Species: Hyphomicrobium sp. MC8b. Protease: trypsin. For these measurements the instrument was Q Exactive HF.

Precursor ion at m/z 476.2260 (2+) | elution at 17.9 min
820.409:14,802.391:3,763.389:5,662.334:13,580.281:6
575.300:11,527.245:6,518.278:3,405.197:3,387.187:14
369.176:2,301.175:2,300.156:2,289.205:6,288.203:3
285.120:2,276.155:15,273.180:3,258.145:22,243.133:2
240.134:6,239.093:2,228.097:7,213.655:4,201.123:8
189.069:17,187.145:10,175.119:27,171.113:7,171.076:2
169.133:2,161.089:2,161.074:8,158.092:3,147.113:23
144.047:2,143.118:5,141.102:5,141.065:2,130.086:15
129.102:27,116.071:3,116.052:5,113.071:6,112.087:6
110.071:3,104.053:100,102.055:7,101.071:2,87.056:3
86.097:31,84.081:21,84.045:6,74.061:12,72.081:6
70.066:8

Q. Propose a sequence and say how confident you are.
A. MGTSGLEEK
Confidence: very strong, 99%

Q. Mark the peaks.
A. y1+ (147.113) | y2+ (276.155) | y3+ (405.197) | y4+ (518.278) | y5+ (575.300) | y6+ (662.334) | y7+ (763.389) | y8+ (820.409) | b2+ (189.069) | y1-H2O+ (129.102) | y1-NH3+ (130.086) | y2-H2O+ (258.145) | y3-H2O+ (387.187) | y8-H2O+ (802.391) | a2+ (161.074) | int GL-CO (143.118) | int GL (171.113) | int LE (243.133) | int GLE (300.156) | imm. T (74.061) | imm. E-H2O (84.045) | imm. K-NH3 (84.081) | imm. L/I (86.097) | imm. E (102.055) | imm. M (104.053)

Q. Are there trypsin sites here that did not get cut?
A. Missed sites: 0.